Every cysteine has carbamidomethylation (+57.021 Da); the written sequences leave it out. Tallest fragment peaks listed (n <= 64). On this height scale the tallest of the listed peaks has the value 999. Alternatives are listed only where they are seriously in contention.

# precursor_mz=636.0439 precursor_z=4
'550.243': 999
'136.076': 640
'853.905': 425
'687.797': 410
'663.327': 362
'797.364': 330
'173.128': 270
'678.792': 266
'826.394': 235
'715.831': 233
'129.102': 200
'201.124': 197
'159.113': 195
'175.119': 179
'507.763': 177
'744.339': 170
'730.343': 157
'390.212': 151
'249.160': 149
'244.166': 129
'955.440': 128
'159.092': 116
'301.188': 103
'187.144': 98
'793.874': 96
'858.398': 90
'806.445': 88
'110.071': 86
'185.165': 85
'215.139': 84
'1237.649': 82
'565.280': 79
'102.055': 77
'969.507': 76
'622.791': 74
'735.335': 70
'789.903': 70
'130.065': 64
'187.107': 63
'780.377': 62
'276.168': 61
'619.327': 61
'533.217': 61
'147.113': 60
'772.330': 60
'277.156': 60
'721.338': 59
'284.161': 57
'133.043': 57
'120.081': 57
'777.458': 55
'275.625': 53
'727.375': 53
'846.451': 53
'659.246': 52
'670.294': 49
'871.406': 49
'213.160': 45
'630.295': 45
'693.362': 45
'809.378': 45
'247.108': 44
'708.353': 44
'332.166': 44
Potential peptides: {"ETDKEIYEHNDLVEYICNTR": 0.90}
Formula: C108H165N29O40S
Matched intensity: 52%
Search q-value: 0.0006
Species: Zalophus californianus
Observed mass: 2540.146 Da
Stretches of unproven order: E1-D11
Annotated peaks: 550.243 -> y4; 136.076 -> imm. Y; 687.797 -> b11++; 663.327 -> y5; 678.792 -> b11-H2O++; 826.394 -> y6; 175.119 -> y1; 744.339 -> b12++; 390.212 -> y3; 249.160 -> int IY-CO; 955.440 -> y7; 793.874 -> b13++; 858.398 -> b14++; 110.071 -> imm. H; 185.165 -> int LV-CO; 102.055 -> a1; 735.335 -> b12-H2O++; 276.168 -> y2; 533.217 -> y4-NH3; 277.156 -> int IY; 133.043 -> imm. C(cam); 275.625 -> y4++; 213.160 -> int LV; 332.166 -> y5++

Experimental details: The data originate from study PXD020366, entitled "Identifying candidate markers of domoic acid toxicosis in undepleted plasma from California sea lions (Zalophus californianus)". The sample comes from Zalophus californianus. Re-analysis of undepleted plasma from California sea lions with or without chronic domoic acid toxicosis, to find candidate protein markers of the disease. 31 plasma samples (14 with toxicosis, 17 without) were analysed in randomized order by label-free shotgun proteomics, with a pooled sample as technical replicate. Conditions of this sample: material: plasma, undepleted. Protease used: trypsin. Acquisition was done on Orbitrap Fusion Lumos.